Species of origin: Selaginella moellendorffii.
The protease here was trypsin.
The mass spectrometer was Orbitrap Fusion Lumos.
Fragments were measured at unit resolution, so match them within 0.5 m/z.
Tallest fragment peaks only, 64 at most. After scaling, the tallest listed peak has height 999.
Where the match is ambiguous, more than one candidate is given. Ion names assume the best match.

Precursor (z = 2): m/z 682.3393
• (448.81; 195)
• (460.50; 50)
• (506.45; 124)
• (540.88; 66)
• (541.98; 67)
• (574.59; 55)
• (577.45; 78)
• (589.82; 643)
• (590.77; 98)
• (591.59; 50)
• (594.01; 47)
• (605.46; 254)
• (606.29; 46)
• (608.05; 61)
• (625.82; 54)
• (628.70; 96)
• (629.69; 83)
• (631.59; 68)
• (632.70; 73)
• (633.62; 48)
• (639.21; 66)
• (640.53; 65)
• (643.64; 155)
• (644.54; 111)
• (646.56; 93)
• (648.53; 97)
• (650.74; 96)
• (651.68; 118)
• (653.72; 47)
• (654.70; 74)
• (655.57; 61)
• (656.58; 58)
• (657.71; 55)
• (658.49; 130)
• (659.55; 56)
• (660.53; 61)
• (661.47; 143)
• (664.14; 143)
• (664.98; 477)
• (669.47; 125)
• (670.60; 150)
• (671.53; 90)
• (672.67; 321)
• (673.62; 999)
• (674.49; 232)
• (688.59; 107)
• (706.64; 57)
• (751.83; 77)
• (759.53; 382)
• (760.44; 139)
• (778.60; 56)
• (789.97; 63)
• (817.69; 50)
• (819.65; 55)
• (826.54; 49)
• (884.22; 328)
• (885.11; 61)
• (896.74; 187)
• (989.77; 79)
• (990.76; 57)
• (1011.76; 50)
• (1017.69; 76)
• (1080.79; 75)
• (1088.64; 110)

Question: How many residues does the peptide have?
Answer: Its length is 13 residues.

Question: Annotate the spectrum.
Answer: 460.50 = y4, 574.59 = y5 +N, 688.59 = y6 +N, 759.53 = y7 +A, 896.74 = y8 +H, 448.81 = y8++, 1011.76 = y9 +D, 506.45 = y9++, 541.98 = y10++ +A, 605.46 = b6, 1017.69 = b10, 1088.64 = b11 +A, 658.49 = b7-H2O, 577.45 = a6, 673.62 = p-H2O++, 606.29 = b6 13C, 760.44 = y7 13C

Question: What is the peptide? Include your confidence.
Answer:
1) [Gln->pyro-Glu]-QAVADHANNLATR	99%

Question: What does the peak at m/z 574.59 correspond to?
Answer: m/z 574.59 is labelled y5, which refers to the last 5 residues (NLATR), charge 1+.

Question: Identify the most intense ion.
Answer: The ion p-H2O++ accounts for m/z 673.62: the whole peptide after loss of water.

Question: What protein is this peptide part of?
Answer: Dihydrolipoyl dehydrogenase (SELMODRAFT_134914, D8T9F7), residues 96 to 108; the same sequence is also encoded elsewhere (other genes: 1).

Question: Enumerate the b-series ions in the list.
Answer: b6, b10 and b11.